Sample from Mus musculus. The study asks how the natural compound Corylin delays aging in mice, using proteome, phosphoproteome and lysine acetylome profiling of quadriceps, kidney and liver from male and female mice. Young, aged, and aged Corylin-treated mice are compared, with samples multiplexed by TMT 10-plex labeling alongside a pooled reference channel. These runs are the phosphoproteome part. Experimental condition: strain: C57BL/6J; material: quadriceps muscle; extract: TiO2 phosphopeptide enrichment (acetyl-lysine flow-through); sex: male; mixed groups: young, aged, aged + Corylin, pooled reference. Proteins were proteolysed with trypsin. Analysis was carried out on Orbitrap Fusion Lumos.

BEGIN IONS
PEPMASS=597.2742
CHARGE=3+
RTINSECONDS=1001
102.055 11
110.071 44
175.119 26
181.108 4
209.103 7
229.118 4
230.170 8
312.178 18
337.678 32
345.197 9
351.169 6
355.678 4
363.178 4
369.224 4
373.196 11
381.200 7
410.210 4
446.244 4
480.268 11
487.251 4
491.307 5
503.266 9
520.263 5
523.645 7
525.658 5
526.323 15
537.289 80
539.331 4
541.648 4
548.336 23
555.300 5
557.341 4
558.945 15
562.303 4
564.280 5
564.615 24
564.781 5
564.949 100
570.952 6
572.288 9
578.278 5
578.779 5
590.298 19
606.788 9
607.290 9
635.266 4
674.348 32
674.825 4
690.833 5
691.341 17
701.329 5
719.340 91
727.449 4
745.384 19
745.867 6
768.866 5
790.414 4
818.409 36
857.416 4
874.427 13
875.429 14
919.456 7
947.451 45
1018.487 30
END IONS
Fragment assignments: [(102.06, "imm. E"), (110.07, "imm. H"), (175.12, "y1"), (181.11, "internal AH-CO"), (209.10, "internal AH"), (229.12, "internal EV"), (230.17, "whole tag"), (312.18, "y2"), (337.68, "y6-H3PO4^2"), (345.20, "b1"), (373.20, "y7-H3PO4^2"), (381.20, "y3-H3PO4"), (446.24, "b2"), (480.27, "y4-H3PO4"), (487.25, "y9-H3PO4^2"), (503.27, "b3"), (537.29, "y5-H3PO4"), (562.30, "a4"), (564.62, "precursor-H3PO4^3"), (572.29, "b4-H2O"), (578.28, "b9^2"), (578.78, "b9^2 iso1"), (590.30, "b4"), (606.79, "b10^2"), (607.29, "b10^2 iso1"), (635.27, "y5"), (674.35, "y6-H3PO4"), (690.83, "b12-H3PO4^2"), (691.34, "a5"), (701.33, "b5-H2O"), (719.34, "b5"), (745.38, "y7-H3PO4"), (790.41, "a6"), (818.41, "b6"), (874.43, "y8-H3PO4"), (875.43, "y8-H3PO4 iso1"), (919.46, "a7"), (947.45, "b7"), (1018.49, "b8")]
Top candidate: [+229.1629]-DTGSEVEAHGVS[+79.9663]HR
Probability: 99%
Lower-ranked matches: nothing close
Elemental formula: C67[13C]4H114N22[15N]O29P; Calculated monoisotopic mass: 1788.7995 Da; Intensity explained: 73%; Backbone bonds with an ion: 12 of 13; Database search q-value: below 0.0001; Source protein: Synemin (Synm, Q70IV5); Protein positions: 1468-1481; Precursor neutral mass: 1788.801 Da